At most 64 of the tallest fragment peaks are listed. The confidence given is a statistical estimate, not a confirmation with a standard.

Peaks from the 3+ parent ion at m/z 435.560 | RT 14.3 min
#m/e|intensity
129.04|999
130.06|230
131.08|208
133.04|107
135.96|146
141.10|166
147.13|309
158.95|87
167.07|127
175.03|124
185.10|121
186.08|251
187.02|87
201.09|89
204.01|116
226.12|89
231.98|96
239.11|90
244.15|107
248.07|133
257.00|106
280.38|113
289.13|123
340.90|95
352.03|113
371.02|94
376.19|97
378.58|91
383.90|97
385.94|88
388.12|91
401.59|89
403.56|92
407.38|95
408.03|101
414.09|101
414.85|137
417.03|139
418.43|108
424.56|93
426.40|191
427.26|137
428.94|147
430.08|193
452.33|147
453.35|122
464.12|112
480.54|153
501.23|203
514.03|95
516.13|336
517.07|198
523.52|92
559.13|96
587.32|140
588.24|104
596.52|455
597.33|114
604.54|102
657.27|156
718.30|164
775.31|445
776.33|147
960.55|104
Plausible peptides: {"IC[Carbamidomethyl]AGKGPGTSGATK": "99%"}
Modifications: carbamidomethylation on C2; Molecular formula: C53H93N17O19S; Calculated monoisotopic mass: 1303.6554 Da; Intensity explained: 35%; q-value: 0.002; Protein's organism: Exaiptasia diaphana; Measured neutral mass: 1303.658 Da
Peak annotations:
147.13,y1
248.07,y2
376.19,y4
718.30,y8
775.31,y9
388.12,y9++
452.33,y10++
516.13,y12++
596.52,y13++
129.04,y1-H2O
587.32,b6 or y13-H2O++
776.33,y9 isotope

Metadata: organism=Exaiptasia diaphana. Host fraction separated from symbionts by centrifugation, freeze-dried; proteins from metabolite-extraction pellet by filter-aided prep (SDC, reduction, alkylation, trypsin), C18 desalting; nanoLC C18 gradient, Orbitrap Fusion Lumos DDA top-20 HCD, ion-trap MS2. Conditions of this sample: material: host tissue fraction (symbionts removed). The proteins underwent trypsin digestion. Tandem mass spectra were obtained on Orbitrap Fusion Lumos by means of HCD fragmentation. Fragment tolerance: 0.5 m/z.